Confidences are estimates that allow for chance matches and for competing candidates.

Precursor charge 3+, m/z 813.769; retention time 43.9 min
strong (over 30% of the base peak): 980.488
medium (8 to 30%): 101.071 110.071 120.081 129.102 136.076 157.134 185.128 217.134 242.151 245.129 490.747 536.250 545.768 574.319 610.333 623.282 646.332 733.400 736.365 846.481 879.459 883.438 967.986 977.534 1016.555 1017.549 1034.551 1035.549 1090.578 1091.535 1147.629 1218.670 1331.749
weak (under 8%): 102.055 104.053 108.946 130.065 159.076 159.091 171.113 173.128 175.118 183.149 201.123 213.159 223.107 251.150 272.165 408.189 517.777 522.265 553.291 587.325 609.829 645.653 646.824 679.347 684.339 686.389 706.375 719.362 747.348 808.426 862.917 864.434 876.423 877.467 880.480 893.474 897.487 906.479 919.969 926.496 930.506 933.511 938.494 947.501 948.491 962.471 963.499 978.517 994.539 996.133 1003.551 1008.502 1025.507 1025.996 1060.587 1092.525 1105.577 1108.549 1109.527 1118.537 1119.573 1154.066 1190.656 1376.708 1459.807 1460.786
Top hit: AISPAGHVLMLGALQPFISGAC(+71.04)SK
ID confidence: 70%
Matched peaks:
y3 408.189
y5 536.250
y6 623.282
y7 736.365
y8 883.438
y9 980.488
y9²⁺ 490.747
y10 1108.549
b2 185.128
b8 733.400
b9 846.481
b10 977.534
b12 1147.629
b12²⁺ 574.319
b13 1218.670
b14 1331.749
b15 1459.807
b21²⁺ 1016.555
y1-H2O 129.102
y9-H2O 962.471
y10-H2O²⁺ 545.768
y18-NH3²⁺ 963.499
y22-NH3²⁺ 1119.573
a2 157.134
internal-LG 171.113
internal-IS-CO 173.128
internal-IS 201.123
internal-VL 213.159
internal-PF-CO 217.134
internal-LQ 242.151
internal-PF 245.129
imm(Q) 101.071
imm(M) 104.053
imm(H) 110.071
imm(F) 120.081

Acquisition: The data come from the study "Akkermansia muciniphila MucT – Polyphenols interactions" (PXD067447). The sample was taken from Akkermansia muciniphila ATCC BAA-835. Conditions of this sample: strain: MucT (ATCC BAA-835); material: cells; medium: basal medium; treatment: vehicle control; time: 12 h. The peptides come from proteins digested with trypsin. Acquisition details: instrument Orbitrap Exploris 480, fragmentation HCD.